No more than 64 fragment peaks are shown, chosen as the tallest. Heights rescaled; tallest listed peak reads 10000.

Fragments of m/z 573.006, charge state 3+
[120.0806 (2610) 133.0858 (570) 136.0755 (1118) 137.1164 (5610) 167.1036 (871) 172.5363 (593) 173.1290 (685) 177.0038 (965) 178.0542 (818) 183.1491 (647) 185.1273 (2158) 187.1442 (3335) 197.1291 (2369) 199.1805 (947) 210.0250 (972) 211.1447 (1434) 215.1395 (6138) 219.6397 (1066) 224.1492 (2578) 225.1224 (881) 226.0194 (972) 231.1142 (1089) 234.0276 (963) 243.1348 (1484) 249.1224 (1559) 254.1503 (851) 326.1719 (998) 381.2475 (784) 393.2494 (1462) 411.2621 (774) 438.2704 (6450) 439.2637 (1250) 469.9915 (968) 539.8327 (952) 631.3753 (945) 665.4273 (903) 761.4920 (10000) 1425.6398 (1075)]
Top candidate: ELTIEFSK(+8.01)PLLPVGR(+10.01), 70%
Measured neutral mass: 1715.996 Da
Fragment ions: 120.08 imm F, 183.15 internal PL-CO, 185.13 y1+, 197.13 internal PV, 211.14 internal PL, 215.14 a2+, 219.64 y4++, 224.15 internal SK(+8.01), 225.12 b2-H2O+, 243.13 b2+, 254.15 internal PVG, 326.17 b3-H2O+, 381.25 y7++, 438.27 y4+, 631.38 b11-H2O++, 761.49 y7+

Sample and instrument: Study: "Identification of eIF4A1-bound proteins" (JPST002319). Organism of origin: Homo sapiens. Conditions of this sample: strain: HEK293; material: cells; extract: streptavidin pulldown; silac mix: light naive cells vs heavy SBP-tagged eIF4A1-expressing cells. The protease used was trypsin. The instrument was Q Exactive.